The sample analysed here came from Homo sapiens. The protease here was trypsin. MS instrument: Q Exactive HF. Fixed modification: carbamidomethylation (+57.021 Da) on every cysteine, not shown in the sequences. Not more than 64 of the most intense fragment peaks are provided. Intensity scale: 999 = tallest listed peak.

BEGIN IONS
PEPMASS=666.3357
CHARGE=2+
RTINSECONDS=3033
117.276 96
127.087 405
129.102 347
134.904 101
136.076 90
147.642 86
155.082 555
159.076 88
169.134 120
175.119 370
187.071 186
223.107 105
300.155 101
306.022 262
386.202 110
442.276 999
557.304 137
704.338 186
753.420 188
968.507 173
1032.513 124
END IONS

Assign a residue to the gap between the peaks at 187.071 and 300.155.
Observed difference: 113.084. Matching residue: leucine or isoleucine (L/I). Residue mass: 113.084.

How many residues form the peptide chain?
12 amino acid residues.

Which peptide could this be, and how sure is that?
{"DALSQLM[+15.9949]N[+0.9840]GPIR": "99%"}

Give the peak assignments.
127.087 = int(GP-CO), 155.082 = int(GP), 159.076 = a(2), 175.119 = y(1), 187.071 = b(2), 300.155 = b(3), 442.276 = y(4), 557.304 = y(5), 704.338 = y(6), 753.420 = y(7)-CH4SO, 1032.513 = y(9)

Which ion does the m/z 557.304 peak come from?
Peak at m/z 557.304, assigned y(5): the last 5 residues (NGPIR), charge 1+.

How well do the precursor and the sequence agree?
Theoretical m/z 666.3348; mass error +1.3 ppm.

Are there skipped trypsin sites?
None present.

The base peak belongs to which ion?
m/z: 442.276 | Ion: y(4) | Description: the last 4 residues (GPIR), charge 1+